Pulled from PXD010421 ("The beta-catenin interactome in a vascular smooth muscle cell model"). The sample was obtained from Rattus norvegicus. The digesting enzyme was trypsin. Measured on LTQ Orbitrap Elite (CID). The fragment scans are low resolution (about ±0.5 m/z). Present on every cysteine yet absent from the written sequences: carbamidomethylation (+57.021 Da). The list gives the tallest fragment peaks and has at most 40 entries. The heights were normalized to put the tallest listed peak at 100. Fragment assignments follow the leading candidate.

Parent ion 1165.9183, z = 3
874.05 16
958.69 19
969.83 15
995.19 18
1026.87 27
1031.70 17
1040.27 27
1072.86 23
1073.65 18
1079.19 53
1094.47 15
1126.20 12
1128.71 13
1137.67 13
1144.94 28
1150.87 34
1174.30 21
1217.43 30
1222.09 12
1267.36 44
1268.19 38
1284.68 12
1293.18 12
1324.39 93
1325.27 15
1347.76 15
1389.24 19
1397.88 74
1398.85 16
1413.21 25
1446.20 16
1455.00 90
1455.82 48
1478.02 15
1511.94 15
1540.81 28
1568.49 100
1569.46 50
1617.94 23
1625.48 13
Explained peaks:
m/z 874.05: y16(2+)
m/z 969.83: y9
m/z 995.19: y18(2+)
m/z 1079.19: y30(3+)
m/z 1094.47: y20(2+)
m/z 1267.36: y23(2+)
m/z 1324.39: y24(2+)
m/z 1347.76: y13
m/z 1397.88: y25(2+)
m/z 1455.00: y26(2+)
m/z 1511.94: y27(2+)
m/z 1568.49: y29(2+)
Putative peptide: LFVGGLNFN(+0.98)TDEQALEDHFSSFGPISEVVVVK
Probability correct: 30%
Competing matches: LFVGGLN(+0.98)FNTDEQALEDHFSSFGPISEVVVVK 30%; LFVGGLNFNTDEQALEDHFSSFGPISEVVVVK selected as M+1 20%